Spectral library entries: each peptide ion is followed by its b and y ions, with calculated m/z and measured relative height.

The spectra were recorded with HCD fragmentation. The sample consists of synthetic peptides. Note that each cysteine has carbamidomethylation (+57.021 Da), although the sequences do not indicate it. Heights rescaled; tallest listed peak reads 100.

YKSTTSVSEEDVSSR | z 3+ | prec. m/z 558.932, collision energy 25
175.119	10	y1
224.629	7	y4^2
262.151	15	y2
292.166	10	b2
349.183	81	y3
384.200	6	b7^2
411.185	7	y7^2
427.716	21	b8^2
448.251	51	y4
454.701	31	y8^2
480.245	4	b4
492.238	8	b9^2
547.752	4	y10^2
556.759	12	b10^2
563.278	100	y5
581.293	4	b5
614.272	28	b11^2
668.325	36	b6
692.321	94	y6
707.323	8	b13^2
767.393	47	b7
821.364	40	y7
854.425	17	b8
908.396	71	y8
983.468	18	b9
1227.538	7	b11

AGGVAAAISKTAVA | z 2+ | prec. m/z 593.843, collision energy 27
186.087	46	b3
189.123	54	y2
285.156	75	b4
356.193	73	b5
427.230	63	b6
464.267	29	b11^2
489.303	35	y5
498.267	68	b7
499.785	37	b12^2
501.303	17	y11^2
549.319	22	b13^2
576.335	75	y6
611.351	35	b8
689.419	69	y7
698.383	13	b9
760.456	93	y8
826.478	13	b10
831.493	79	y9
902.531	94	y10
927.526	24	b11
998.563	100	b12

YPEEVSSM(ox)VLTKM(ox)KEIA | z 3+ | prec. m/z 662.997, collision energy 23
685.357	50	y12^2
863.934	100	y15^2

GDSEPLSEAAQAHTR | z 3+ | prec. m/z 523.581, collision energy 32
173.056	17	b2
175.119	8	y1
260.088	16	b3
276.167	9	y2
342.183	4	y6^2
377.701	9	y7^2
389.130	2	b4
413.226	14	y3
442.223	2	y8^2
484.263	21	y4
485.739	40	y9^2
542.281	18	y10^2
590.807	100	y11^2
612.321	21	y5
683.358	31	y6
698.844	4	y13^2
754.395	36	y7
883.438	18	y8
970.470	74	y9
1083.554	14	y10